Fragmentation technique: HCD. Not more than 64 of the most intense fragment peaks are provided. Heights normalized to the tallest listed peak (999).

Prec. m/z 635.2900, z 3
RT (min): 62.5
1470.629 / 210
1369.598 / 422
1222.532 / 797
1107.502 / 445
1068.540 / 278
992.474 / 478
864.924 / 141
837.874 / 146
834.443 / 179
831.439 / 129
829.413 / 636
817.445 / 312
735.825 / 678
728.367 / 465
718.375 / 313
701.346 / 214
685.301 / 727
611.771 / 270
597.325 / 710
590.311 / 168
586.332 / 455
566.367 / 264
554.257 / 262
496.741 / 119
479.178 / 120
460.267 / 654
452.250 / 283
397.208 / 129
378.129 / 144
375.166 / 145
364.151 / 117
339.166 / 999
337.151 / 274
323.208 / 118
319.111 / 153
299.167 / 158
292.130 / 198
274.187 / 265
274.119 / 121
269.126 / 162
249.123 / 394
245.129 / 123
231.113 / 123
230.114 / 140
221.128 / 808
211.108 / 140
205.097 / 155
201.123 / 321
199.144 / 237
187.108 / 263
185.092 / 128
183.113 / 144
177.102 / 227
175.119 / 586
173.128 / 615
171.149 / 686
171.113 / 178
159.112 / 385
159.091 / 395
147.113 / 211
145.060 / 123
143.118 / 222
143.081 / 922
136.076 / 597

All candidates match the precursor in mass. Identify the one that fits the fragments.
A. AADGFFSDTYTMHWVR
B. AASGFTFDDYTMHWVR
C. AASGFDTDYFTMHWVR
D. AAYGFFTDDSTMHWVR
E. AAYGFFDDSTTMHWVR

(B)

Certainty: strong
Marked peaks: y1 at 175.119, y2 at 274.187, y3 at 460.267, y4 at 597.325, y4^2 at 299.167, y5 at 728.367, y6 at 829.413, y7 at 992.474, y7^2 at 496.741, y8 at 1107.502, y8^2 at 554.257, y9 at 1222.532, y9^2 at 611.771, y10 at 1369.598, y10^2 at 685.301, y11 at 1470.629, y11^2 at 735.825, y13^2 at 837.874, b2 at 143.081, b3 at 230.114, b4-H2O at 269.126, SG internal at 145.060, GF-CO internal at 177.102, GF internal at 205.097, FT-CO internal at 221.128, FT-H2O internal at 231.113, FT internal at 249.123, SGF-H2O internal at 274.119, SGF internal at 292.130, TFD internal at 364.151, FDD internal at 378.129, TFDD internal at 479.178, immonium Y at 136.076, immonium W at 159.091